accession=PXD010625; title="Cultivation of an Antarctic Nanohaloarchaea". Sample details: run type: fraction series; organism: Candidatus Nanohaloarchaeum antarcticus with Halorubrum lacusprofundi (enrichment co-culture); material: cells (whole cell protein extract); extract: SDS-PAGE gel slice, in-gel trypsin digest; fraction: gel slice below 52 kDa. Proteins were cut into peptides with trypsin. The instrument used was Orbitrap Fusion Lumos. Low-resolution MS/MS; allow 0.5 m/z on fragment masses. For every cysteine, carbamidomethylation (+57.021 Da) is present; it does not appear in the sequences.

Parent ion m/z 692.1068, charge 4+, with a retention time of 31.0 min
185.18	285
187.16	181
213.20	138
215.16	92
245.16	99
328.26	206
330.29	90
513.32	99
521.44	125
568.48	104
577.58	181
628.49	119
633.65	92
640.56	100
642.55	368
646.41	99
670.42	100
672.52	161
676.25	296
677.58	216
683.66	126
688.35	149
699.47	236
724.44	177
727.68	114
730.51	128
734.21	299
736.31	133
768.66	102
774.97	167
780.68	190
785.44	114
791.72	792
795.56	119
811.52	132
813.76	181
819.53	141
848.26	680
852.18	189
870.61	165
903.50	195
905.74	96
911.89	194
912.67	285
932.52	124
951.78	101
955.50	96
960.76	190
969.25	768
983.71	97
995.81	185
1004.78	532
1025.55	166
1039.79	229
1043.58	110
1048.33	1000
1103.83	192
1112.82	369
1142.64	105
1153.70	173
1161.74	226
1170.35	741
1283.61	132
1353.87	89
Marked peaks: 185.18 (a2), 213.20 (b2), 328.26 (b3), 513.32 (y8^2), 568.48 (y4), 577.58 (y9^2), 677.58 (y11^2), 734.21 (y12^2), 780.68 (y20^3), 791.72 (y13^2), 811.52 (y6), 813.76 (y21^3), 848.26 (y14^2), 911.89 (y15^2), 969.25 (y16^2), 1004.78 (y17^2), 1025.55 (y8), 1048.33 (y18^2), 1112.82 (y19^2), 1153.70 (y9), 1170.35 (y20^2), 1353.87 (y11)
Peptide call: VLDVDESANQIDLSIKDVNEHQRK
Estimated probability: 99%
Monoisotopic mass: 2764.3992 Da
Precursor mass error: -0.4 ppm
Bonds covered: 16 of 23
Residues the ladder does not order: V1-L2, S14-I15, D17-V18, N19-E20, H21-K24